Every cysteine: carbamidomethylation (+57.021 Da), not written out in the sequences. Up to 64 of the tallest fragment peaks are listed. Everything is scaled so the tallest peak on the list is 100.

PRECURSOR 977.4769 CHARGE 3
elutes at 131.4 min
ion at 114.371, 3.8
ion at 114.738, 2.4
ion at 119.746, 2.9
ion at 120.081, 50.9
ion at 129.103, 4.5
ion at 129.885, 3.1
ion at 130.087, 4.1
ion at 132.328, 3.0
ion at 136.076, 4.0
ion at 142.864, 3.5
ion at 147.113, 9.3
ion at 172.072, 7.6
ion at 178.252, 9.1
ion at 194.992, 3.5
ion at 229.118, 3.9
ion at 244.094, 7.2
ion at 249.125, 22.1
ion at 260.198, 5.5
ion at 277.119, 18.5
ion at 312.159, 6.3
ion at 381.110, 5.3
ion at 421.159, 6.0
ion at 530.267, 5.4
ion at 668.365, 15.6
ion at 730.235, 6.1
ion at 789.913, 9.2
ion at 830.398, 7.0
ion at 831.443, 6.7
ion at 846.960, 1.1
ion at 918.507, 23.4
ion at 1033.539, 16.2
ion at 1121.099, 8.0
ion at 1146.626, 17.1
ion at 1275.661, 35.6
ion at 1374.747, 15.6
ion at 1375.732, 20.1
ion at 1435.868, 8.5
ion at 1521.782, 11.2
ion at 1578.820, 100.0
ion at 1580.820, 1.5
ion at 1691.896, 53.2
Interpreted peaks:
y1 +K: 147.113
y2 +L: 260.198
y6: 668.365
y8 +HI: 918.507
y9 +D: 1033.539
y10 +L: 1146.626
y11 +E: 1275.661
y12 +V: 1374.747
y13 +F: 1521.782
y14 +G: 1578.820
y14^2+: 789.913
y15 +L: 1691.896
b2 +FE: 277.119
y1-18: 129.103
y1-17: 130.087
a2: 249.125
int. NG: 172.072
int. VE: 229.118
int. EN: 244.094
immonium F: 120.081
immonium Y: 136.076
Proposed sequence: FENGDEAFDTLLGFVELDHIYSSALK, 90%
PTMs: none | Chemical formula: C134H196N30O44 | Precursor mass error: +2.3 ppm | Matched intensity: 79% | Bonds covered: 12 of 25 | Observed mass: 2929.409 Da

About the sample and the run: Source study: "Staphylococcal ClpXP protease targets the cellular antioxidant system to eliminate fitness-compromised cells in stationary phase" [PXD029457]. Sample organism: Staphylococcus aureus. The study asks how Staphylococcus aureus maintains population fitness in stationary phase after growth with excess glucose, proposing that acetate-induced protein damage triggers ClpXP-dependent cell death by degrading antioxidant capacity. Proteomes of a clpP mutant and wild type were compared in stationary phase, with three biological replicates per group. The protein sample was treated with trypsin for digestion. Instrument used: Orbitrap Fusion Lumos.